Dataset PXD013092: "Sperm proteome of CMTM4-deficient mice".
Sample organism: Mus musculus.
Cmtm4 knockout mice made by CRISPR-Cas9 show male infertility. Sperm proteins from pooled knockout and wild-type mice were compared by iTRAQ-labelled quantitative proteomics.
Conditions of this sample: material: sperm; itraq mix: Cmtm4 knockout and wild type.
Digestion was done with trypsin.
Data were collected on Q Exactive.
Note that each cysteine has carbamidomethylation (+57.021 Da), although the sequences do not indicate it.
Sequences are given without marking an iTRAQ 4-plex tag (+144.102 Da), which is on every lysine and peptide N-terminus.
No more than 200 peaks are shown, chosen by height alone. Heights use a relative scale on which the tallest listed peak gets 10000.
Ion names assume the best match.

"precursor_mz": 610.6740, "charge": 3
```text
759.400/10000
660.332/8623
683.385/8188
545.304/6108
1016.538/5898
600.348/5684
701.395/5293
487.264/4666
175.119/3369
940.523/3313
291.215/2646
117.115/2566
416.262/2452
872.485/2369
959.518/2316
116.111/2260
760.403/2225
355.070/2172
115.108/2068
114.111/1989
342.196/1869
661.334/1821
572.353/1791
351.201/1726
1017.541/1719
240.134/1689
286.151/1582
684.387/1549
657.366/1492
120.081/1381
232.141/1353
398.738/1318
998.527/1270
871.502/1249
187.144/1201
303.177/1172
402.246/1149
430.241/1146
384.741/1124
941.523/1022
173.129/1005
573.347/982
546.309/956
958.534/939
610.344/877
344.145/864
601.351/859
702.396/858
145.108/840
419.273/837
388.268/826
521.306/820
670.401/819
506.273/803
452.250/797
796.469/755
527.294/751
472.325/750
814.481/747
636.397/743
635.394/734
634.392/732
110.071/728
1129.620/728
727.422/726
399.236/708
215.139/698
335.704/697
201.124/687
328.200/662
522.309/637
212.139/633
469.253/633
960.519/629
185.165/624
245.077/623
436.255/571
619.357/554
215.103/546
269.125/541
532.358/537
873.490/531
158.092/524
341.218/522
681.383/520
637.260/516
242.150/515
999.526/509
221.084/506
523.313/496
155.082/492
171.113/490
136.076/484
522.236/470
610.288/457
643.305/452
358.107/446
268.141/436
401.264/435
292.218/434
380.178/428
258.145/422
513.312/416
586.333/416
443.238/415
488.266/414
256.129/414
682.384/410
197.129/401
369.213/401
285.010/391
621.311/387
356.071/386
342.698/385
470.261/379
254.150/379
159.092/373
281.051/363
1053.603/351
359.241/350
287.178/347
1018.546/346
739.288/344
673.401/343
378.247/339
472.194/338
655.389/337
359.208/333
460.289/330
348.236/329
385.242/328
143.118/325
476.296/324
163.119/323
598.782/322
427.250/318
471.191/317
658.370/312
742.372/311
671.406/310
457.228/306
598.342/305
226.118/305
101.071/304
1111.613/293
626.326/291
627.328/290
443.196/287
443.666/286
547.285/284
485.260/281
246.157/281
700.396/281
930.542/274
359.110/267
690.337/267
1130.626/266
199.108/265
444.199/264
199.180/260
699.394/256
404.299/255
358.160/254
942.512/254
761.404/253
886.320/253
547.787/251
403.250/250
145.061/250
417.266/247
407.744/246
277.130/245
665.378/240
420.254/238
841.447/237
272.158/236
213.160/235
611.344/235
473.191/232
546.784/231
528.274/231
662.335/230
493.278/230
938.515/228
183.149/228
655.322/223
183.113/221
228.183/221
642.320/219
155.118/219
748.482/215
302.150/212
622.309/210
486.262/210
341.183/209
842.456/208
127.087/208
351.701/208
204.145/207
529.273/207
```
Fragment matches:
m/z 101.07: Q immonium
m/z 114.11: reporter ion
m/z 115.11: reporter ion
m/z 116.11: reporter ion
m/z 117.12: reporter ion
m/z 143.12: internal GL-CO
m/z 145.06: internal GS
m/z 145.11: tag ion
m/z 158.09: y_1-NH3+
m/z 171.11: internal GL
m/z 173.13: internal SL-CO
m/z 175.12: y_1+
m/z 183.11: internal SL-H2O
m/z 185.17: internal LV-CO
m/z 187.14: internal LT-CO
m/z 197.13: internal LT-H2O
m/z 199.11: internal PT
m/z 201.12: internal SL
m/z 204.15: a_1+
m/z 213.16: internal LV
m/z 215.10: internal VD
m/z 215.14: internal LT
m/z 232.14: b_1+
m/z 240.13: internal LGS-H2O
m/z 242.15: internal IQ
m/z 245.08: internal DE
m/z 256.13: internal PTG
m/z 258.15: internal LGS
m/z 286.15: y_2-NH3+
m/z 303.18: y_2+
m/z 344.15: internal VDE
m/z 358.16: internal DEI
m/z 369.21: internal PTGL
m/z 385.24: internal GLTL
m/z 402.25: a_3+
m/z 403.25: a_3+ 13C
m/z 416.26: y_3+
m/z 417.27: y_3+ 13C
m/z 430.24: b_3+
m/z 457.23: internal LVDE
m/z 469.25: b_4-H2O+
m/z 470.26: internal PTGLT
m/z 487.26: b_4+
m/z 488.27: b_4+ 13C
m/z 527.29: y_4-H2O+
m/z 528.27: y_4-NH3+
m/z 545.30: y_4+
m/z 546.31: y_4+ 13C
m/z 572.35: a_5+
m/z 600.35: b_5+
m/z 601.35: b_5+ 13C
m/z 642.32: y_5-H2O+
m/z 643.31: y_5-NH3+
m/z 660.33: y_5+
m/z 661.33: y_5+ 13C
m/z 662.34: y_5+ 13C2
m/z 673.40: a_6+
m/z 683.39: b_6-H2O+
m/z 684.39: b_6-H2O+ 13C
m/z 701.40: b_6+
m/z 702.40: b_6+ 13C
m/z 742.37: y_6-NH3+
m/z 759.40: y_6+
m/z 760.40: y_6+ 13C
m/z 761.40: y_6+ 13C2
m/z 796.47: b_7-H2O+
m/z 814.48: b_7+
m/z 871.50: b_8+
m/z 872.49: y_7+
m/z 873.49: y_7+ 13C
m/z 930.54: a_9+
m/z 940.52: b_9-H2O+
m/z 941.52: b_9-H2O+ 13C
m/z 958.53: b_9+
m/z 959.52: y_8+
m/z 960.52: y_8+ 13C
m/z 998.53: y_9-H2O+
m/z 999.53: y_9-H2O+ 13C
m/z 1016.54: y_9+
m/z 1017.54: y_9+ 13C
m/z 1018.55: y_9+ 13C2
m/z 1053.60: b_10-H2O+
m/z 1111.61: y_10-H2O+
m/z 1129.62: y_10+
m/z 1130.63: y_10+ 13C
Putative IDs:
  SPTGLTLGSLVDEIQR (firm)
Mods: only the fixed ones; Error: -0.8 ppm; Share of listed intensity explained: 69%; Bonds covered: 14 of 15; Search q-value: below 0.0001; Protein match: Peroxisomal bifunctional enzyme (Ehhadh, Q9DBM2); Protein positions: 68-83